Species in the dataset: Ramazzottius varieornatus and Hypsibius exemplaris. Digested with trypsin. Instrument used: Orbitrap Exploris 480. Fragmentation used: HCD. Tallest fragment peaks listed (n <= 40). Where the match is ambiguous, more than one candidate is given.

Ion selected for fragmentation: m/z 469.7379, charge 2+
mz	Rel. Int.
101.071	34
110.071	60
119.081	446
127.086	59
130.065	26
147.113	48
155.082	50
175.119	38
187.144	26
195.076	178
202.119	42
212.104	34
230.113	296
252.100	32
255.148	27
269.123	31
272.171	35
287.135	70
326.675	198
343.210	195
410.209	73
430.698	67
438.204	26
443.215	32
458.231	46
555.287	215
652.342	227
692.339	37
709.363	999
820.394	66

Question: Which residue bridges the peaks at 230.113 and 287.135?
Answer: Taking the difference yields 57.022, in agreement with glycine (G), residue mass 57.021.

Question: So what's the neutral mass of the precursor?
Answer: (m/z − 1.00728) × 2 = 937.461 Da.

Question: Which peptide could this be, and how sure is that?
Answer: TQGPPDAPR, probability 99%

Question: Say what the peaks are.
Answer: imm. Q = 101.07, GP-CO internal = 127.09, GP internal = 155.08, y_1+ = 175.12, a_2+ = 202.12, b_2-H2O+ = 212.10, b_2+ = 230.11, y_2-NH3+ = 255.15, b_3-H2O+ = 269.12, y_2+ = 272.17, b_3+ = 287.14, y_6++ = 326.68, y_3+ = 343.21, y_8-H2O++ = 410.21, y_4+ = 458.23, y_5+ = 555.29, y_6+ = 652.34, y_7-NH3+ = 692.34, y_7+ = 709.36, y_8-NH3+ = 820.39

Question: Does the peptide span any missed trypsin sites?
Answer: The peptide contains none.

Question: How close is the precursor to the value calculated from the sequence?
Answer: The calculated m/z equals 469.7381; accordingly, the error equals -0.5 ppm.